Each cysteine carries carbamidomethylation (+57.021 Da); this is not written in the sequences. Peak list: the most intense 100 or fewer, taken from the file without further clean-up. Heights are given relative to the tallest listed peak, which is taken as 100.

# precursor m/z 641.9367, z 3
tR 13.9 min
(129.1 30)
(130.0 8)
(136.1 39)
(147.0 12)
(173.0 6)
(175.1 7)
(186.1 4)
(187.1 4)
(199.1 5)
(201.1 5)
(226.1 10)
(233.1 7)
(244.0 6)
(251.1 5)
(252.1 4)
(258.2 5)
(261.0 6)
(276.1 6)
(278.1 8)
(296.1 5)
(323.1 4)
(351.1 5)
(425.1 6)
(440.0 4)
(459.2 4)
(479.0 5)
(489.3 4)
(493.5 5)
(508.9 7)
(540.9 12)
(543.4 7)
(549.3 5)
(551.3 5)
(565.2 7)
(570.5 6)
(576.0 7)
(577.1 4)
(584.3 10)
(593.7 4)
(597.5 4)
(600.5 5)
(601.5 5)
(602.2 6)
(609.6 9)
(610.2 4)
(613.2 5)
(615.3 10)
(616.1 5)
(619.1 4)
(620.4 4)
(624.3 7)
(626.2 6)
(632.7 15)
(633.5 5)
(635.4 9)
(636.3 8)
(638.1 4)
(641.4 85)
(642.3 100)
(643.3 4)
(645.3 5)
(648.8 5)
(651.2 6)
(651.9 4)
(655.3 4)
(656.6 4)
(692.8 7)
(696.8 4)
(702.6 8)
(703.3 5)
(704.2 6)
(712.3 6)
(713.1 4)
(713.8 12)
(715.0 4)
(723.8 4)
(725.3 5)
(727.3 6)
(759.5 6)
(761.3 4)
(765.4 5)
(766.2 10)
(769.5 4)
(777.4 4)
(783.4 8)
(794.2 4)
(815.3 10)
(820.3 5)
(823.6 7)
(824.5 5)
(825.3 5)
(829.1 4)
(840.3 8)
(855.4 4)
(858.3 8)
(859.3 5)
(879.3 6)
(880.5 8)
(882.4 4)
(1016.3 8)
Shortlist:
1. YNQNDCIHLDCSQEK (high)
Modified residues: only the fixed ones; Precursor error: -0.2 ppm; Matched intensity: 17%; Cleavages seen: 9 of 14; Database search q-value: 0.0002; From protein: Protein virilizer (vir, Q9W1R5); Residues: 92-106; Protein's organism: Drosophila melanogaster; Neutral mass: 1922.788 Da; Stretches of unproven order: Y1-N2, Q3-D5, C11-Q13
Interpreted peaks:
* 129.1 = y1-H2O+
* 136.1 = immonium Y
* 147.0 = y1+
* 276.1 = y2+
* 278.1 = b2+
* 508.9 = y8++
* 565.2 = y9++
* 645.3 = y10++
* 651.2 = y5+
* 766.2 = y6+
* 879.3 = y7+
* 1016.3 = y8+

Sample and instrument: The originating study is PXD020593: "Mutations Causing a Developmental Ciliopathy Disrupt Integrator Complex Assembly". Species listed for the study: Drosophila melanogaster and Homo sapiens. Experimental condition: strain: S2. The sample was digested using trypsin. For these measurements the instrument was Orbitrap Fusion. Fragment m/z values are accurate only to about 0.5.